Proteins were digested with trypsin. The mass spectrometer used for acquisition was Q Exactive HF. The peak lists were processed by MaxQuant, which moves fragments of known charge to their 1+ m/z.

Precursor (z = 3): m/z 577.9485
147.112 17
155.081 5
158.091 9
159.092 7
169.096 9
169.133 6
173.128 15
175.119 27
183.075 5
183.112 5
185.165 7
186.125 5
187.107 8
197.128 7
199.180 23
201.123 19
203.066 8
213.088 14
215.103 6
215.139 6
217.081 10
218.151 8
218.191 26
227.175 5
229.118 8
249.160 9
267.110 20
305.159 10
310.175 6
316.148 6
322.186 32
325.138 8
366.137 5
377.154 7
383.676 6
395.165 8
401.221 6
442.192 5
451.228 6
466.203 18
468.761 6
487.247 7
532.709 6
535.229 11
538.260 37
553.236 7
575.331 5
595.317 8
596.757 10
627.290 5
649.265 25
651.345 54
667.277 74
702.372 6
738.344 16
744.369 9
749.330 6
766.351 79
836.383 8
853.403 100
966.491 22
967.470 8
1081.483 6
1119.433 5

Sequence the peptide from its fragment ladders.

Charge 3+ and m/z 577.9485 put the neutral mass of the precursor at 1730.824 Da.

Take water plus a proton (19.018) as the start and read the y series from the C-terminus:
y1 175.119: +156.101 = R
y2 322.186: +147.067 = F
y3 451.228: +129.042 = E
y4 538.260: +87.032 = S
y5 651.345: +113.085 = L/I
y7 853.403: +202.058 = a mass that would fit A + M, or C + V, or D + S
y8 966.491: +113.088 = L/I
From the end of the y ladder to the whole peptide (MH+): 765.34 = a gap of unknown composition

Beginning at a proton (1.007), read the b ions from the N-terminus:
b2 267.110: +266.103 = a mass that would fit E + H
b3 395.165: +128.055 = Q
b4 466.203: +71.038 = A
b5 553.236: +87.033 = S
b6 667.277: +114.041 = N
b7 766.351: +99.074 = V
b? 1081.483: +315.132 = a mass that would fit E + W

These singly charged ions give only part of the sequence: {266.103}QASNVL{202.058}LSEFR. Any L could be I.

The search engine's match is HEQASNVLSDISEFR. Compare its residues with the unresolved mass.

266.103 Da is HE, whose residues add up to 266.102.
202.058 Da is SD, whose residues add up to 202.059.
Its calculated mass is 1730.822 Da, and the precursor gives 1730.824.

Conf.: confident
Fragment annotation: y1-NH3 158.09; internal LS-CO 173.13; y1 175.12; internal LS-H2O 183.11; internal LS 201.12; internal SD 203.07; internal SE 217.08; internal DI 229.12; b2 267.11; y2-NH3 305.16; internal LSD 316.15; y2 322.19; b6-H2O^2 325.14; b3-H2O 377.15; b7^2 383.68; b3 395.17; y3 451.23; b4 466.20; b5-H2O 535.23; y4 538.26; b5 553.24; b6-H2O 649.27; y5 651.35; b6 667.28; b7 766.35; y7-NH3 836.38; y7 853.40; y8 966.49; b10 1081.48